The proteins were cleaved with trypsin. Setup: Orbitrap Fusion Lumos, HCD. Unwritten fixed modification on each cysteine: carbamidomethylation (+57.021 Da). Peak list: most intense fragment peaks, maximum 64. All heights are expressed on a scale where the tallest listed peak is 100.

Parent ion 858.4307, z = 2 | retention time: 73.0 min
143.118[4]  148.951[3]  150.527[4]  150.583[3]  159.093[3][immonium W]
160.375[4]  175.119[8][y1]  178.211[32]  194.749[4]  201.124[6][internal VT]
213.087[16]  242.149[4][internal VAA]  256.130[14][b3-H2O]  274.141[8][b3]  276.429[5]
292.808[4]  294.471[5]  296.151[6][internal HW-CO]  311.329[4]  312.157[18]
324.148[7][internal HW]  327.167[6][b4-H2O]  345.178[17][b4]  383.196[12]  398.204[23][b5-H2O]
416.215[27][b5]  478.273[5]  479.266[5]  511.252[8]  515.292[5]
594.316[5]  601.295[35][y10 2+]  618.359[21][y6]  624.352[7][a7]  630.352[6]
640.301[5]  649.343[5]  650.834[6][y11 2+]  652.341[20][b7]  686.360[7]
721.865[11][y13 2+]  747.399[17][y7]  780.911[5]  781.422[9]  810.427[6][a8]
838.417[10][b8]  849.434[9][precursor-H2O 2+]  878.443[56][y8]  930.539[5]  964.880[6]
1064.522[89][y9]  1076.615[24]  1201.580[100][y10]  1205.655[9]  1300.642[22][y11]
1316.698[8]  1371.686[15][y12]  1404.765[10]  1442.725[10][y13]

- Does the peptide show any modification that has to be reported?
  No, there is none to report.

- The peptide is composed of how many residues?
  It has 16 residues.

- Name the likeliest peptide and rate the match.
  SSVAAVHWMEGSVVTR
Assignment confidence: 0.99
Other candidates: -

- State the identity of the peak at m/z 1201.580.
  It is y10 at m/z 1201.580: the last 10 residues (HWMEGSVVTR), charge 1+.